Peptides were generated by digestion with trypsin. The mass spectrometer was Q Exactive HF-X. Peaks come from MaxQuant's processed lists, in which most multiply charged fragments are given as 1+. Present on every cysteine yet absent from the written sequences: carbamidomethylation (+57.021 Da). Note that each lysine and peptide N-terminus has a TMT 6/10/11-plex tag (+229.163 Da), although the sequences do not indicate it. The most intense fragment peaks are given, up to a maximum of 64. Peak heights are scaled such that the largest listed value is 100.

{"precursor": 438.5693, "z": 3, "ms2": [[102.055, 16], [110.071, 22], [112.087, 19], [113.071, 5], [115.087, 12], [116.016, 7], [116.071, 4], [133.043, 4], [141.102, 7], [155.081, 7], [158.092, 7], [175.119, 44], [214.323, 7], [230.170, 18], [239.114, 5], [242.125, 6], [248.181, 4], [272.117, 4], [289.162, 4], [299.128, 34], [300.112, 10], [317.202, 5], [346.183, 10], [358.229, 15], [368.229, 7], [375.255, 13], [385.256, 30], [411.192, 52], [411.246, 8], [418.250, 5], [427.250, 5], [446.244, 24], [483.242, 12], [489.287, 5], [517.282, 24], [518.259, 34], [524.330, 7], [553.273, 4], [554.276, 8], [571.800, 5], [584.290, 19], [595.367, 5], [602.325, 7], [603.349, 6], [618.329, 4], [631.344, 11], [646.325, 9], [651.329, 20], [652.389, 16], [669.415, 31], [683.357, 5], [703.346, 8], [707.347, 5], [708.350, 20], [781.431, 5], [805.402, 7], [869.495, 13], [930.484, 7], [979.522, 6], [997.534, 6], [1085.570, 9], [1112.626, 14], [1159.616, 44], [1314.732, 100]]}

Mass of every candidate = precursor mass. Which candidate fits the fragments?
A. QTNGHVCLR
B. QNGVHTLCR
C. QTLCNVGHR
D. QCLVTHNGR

Candidate D, QCLVTHNGR. b and y ions with a match: 2 for A, 2 for B, 2 for C and 9 for D.

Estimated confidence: very high
Ion assignments: 175.119: y_1; 346.183: y_3; 483.242: y_4; 242.125: y_4²⁺; 584.290: y_5; 683.357: y_6; 358.229: b_1; 518.259: b_2; 631.344: b_3; 158.092: y_1-NH3; 603.349: a_3; 110.071: immonium H; 112.087: immonium R-NH3; 133.043: immonium C(cam); 230.170: cleaved tag